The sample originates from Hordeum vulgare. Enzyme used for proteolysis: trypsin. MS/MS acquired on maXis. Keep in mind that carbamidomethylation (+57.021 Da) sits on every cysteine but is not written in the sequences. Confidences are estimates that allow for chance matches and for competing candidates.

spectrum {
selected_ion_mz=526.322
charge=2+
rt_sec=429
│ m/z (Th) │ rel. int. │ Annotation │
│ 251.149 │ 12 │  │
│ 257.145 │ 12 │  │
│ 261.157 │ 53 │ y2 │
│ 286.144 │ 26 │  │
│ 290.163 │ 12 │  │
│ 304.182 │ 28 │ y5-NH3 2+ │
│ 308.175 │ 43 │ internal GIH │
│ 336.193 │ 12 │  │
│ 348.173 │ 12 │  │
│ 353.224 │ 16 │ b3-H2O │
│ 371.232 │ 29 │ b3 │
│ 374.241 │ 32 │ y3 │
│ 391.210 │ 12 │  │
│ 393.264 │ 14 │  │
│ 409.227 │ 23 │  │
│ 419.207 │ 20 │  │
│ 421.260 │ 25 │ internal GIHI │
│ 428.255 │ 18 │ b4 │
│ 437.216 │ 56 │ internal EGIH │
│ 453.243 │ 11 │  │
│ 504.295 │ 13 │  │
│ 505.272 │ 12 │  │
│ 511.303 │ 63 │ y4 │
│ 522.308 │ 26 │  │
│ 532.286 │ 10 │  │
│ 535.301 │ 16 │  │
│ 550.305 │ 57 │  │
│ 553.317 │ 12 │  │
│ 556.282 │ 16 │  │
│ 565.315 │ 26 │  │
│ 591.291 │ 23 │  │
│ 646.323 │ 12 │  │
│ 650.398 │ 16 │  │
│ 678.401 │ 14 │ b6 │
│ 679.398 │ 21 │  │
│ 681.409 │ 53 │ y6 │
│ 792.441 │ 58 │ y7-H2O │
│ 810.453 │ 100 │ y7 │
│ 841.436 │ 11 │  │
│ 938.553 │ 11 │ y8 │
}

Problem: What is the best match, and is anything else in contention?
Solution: LKEGIHINK (99%)

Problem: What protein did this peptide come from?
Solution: Kinesin motor domain-containing protein (LOC123425674, A0A8I6XC31), residues 277 to 285; the same sequence is also encoded elsewhere (other genes: 1).